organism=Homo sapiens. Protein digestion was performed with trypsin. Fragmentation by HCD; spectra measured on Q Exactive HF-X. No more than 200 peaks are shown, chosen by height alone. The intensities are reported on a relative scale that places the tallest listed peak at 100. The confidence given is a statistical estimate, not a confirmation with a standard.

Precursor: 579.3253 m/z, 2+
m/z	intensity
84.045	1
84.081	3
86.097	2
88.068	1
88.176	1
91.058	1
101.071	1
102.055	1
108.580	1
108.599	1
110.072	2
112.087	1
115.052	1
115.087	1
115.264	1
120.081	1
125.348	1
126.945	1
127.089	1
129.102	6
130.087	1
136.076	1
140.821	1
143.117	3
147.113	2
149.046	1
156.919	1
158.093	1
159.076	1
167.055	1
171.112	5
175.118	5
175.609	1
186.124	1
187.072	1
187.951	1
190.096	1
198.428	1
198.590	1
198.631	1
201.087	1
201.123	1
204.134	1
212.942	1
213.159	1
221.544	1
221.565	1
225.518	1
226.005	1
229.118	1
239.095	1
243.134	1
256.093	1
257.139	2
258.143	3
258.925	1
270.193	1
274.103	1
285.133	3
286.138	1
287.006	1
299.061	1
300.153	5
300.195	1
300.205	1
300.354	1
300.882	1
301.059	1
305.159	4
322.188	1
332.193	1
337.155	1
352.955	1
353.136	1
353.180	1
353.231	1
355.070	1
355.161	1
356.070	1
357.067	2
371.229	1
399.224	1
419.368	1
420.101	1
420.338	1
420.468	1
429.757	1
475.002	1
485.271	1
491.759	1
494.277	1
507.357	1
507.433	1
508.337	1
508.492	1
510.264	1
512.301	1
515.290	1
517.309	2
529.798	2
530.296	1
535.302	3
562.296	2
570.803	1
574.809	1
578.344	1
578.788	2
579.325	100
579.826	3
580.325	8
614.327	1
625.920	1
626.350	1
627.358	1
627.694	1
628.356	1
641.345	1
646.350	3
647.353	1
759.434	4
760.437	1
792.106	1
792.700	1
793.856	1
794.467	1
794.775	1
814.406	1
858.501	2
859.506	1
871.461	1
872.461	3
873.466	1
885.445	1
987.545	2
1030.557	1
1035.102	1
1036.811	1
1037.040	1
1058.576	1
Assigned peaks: 84.045 -> imm. E-H2O, 84.081 -> imm. K-NH3, 86.097 -> imm. L/I, 102.055 -> imm. E, 129.102 -> y1-H2O, 130.087 -> y1-NH3, 143.117 -> a2, 147.113 -> y1, 171.112 -> b2, 186.124 -> y2-H2O, 204.134 -> y2, 258.143 -> y3-NH3, 300.153 -> b3, 332.193 -> y4, 371.229 -> a4, 399.224 -> b4, 429.757 -> y9^2+, 485.271 -> y10-H2O^2+, 494.277 -> y10^2+, 512.301 -> b5, 517.309 -> y6, 529.798 -> y11^2+, 530.296 -> y11^2+ iso1, 579.325 -> parent^2+, 579.826 -> parent^2+ iso1, 641.345 -> b6, 646.350 -> y7, 647.353 -> y7 iso1, 759.434 -> y8, 760.437 -> y8 iso1, 858.501 -> y9, 859.506 -> y9 iso1, 987.545 -> y10, 1058.576 -> y11
Sequence: VAEVLEGKGAGK (confidence 90%)
Mods: none; Chemical formula: C50H88N14O17; Theoretical neutral mass: 1156.6452 Da; Error: -7.9 ppm; Cleavages seen: 9 of 11; Protein match: Alanyl-tRNA editing protein Aarsd1 (AARSD1, Q9BTE6); Observed mass: 1156.636 Da; Residues the ladder does not order: G7-K8, G9-A10